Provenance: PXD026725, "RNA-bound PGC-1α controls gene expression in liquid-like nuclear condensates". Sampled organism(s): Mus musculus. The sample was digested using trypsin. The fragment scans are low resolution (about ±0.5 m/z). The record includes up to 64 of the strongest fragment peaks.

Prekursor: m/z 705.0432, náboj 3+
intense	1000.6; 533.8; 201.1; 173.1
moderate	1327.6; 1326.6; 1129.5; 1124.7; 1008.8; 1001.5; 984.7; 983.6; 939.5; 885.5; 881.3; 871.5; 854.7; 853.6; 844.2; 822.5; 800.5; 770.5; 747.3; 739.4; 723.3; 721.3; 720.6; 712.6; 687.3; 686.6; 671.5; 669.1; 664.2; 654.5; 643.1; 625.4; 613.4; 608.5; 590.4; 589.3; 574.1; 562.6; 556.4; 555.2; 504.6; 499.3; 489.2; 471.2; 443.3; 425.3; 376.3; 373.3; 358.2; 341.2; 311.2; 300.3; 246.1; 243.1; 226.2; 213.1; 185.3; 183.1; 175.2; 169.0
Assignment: SLLNKDLSLEN[Deamidated]GTHTLTQK
Probability correct: 0.99
Mods: deamidation on N11
Calculated mass: 2112.1063 Da
Mass error: +0.7 ppm
Explained intensity: 34%
Protein: DNA (cytosine-5)-methyltransferase 1 (Dnmt1, P13864)
Organism: Mus musculus
Neutral mass: 2112.108 Da
Fragment assignments:
* 173.1 = a(2)
* 183.1 = b(2)-H2O
* 201.1 = b(2)
* 358.2 = y(3)-H2O
* 376.3 = y(3)
* 443.3 = y(8)^2
* 489.2 = y(4)
* 590.4 = y(5)
* 671.5 = b(6)
* 853.6 = b(8)-H2O
* 871.5 = b(8)
* 885.5 = y(8)
* 984.7 = b(9)
* 1000.6 = y(9)
* 1001.5 = y(9) M+1
* 1129.5 = y(10)